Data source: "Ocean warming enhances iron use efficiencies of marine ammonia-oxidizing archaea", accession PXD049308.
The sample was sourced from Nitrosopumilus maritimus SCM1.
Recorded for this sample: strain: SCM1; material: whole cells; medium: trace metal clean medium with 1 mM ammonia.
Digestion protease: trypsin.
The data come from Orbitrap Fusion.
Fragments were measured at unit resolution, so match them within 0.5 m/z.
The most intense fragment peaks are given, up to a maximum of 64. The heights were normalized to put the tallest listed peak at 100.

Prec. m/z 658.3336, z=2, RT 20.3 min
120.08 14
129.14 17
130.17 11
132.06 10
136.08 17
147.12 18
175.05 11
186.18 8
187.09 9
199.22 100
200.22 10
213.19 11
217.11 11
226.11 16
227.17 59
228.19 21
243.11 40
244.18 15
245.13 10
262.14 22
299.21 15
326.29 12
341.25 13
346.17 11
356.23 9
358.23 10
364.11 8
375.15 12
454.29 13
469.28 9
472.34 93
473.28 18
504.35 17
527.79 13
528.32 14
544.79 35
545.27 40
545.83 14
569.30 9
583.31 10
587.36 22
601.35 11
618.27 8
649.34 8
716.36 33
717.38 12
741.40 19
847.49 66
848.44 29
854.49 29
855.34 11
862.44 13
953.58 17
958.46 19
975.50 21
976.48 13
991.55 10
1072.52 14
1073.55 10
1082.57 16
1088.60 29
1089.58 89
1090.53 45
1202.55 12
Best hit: ILNQMEDPIDK (confident, 99%)
Chemical formula: C56H94N14O20S
Monoisotopic mass: 1314.6490 Da
Mass error: +2.8 ppm
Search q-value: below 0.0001
Protein's organism: Nitrosopumilus maritimus
Measured neutral mass: 1314.653 Da
Order taken from the database: none
Peak annotations:
120.08 14 ?
129.14 17 y1-H2O
130.17 11 ?
132.06 10 ?
136.08 17 ?
147.12 18 y1
175.05 11 ?
186.18 8 ?
187.09 9 ?
199.22 100 a2
200.22 10 ?
213.19 11 ?
217.11 11 ?
226.11 16 ?
227.17 59 b2
228.19 21 ?
243.11 40 ?
244.18 15 ?
245.13 10 ?
262.14 22 y2
299.21 15 ?
326.29 12 ?
341.25 13 b3
346.17 11 ?
356.23 9 ?
358.23 10 y3-NH3
364.11 8 ?
375.15 12 y3
454.29 13 y4-H2O
469.28 9 b4
472.34 93 y4
473.28 18 y4 13C
504.35 17 ?
527.79 13 ?
528.32 14 ?
544.79 35 ?
545.27 40 y9 2+
545.83 14 ?
569.30 9 y5-H2O
583.31 10 b5-NH3
587.36 22 y5
601.35 11 ?
618.27 8 ?
649.34 8 precursor-H2O 2+
716.36 33 y6
717.38 12 y6 13C
741.40 19 ?
847.49 66 y7
848.44 29 y7 13C
854.49 29 ?
855.34 11 ?
862.44 13 ?
953.58 17 ?
958.46 19 y8-NH3
975.50 21 y8
976.48 13 y8 13C
991.55 10 ?
1072.52 14 y9-NH3
1073.55 10 y9-NH3 13C
1082.57 16 ?
1088.60 29 ?
1089.58 89 y9
1090.53 45 y9 13C
1202.55 12 y10